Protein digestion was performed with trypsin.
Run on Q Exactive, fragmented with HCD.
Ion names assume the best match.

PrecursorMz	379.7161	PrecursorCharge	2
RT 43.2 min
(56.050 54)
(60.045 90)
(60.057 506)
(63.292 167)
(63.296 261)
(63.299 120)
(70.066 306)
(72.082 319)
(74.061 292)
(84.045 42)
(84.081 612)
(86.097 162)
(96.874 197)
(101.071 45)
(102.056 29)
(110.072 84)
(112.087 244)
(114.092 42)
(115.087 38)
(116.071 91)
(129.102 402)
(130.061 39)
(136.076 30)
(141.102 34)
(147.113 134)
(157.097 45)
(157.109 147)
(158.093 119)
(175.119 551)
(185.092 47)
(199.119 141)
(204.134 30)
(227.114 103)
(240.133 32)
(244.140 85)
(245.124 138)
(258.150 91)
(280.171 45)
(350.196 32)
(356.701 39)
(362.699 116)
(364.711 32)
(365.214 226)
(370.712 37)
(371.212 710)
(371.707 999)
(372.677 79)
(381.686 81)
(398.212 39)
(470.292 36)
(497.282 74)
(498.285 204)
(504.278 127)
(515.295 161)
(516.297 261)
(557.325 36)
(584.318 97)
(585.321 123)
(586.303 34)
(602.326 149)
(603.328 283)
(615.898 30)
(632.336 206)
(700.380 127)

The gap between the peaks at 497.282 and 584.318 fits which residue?
The distance between the peaks is 87.036, which fits the residue mass of serine (S), 87.032.

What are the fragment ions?
175.12 [y1 +R], 515.30 [y5], 258.15 [y5++], 602.33 [y6 +S], 244.14 [b2 +RS], 398.21 [b4 +PG], 497.28 [b5 +V], 584.32 [b6 +S], 157.11 [y1-H2O], 158.09 [y1-NH3], 245.12 [y2-NH3], 227.11 [b2-NH3], 370.71 [parent-H2O++], 60.05 [Imm-S], 70.07 [Imm-P], 72.08 [Imm-V], 112.09 [Imm-R-NH3]

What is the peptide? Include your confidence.
RSPGVSR
Conf.: 0.99
Also possible: -

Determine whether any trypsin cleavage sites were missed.
1 missed: after R1.

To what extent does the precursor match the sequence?
The m/z should be 379.7170 in theory, so the error is -2.4 ppm.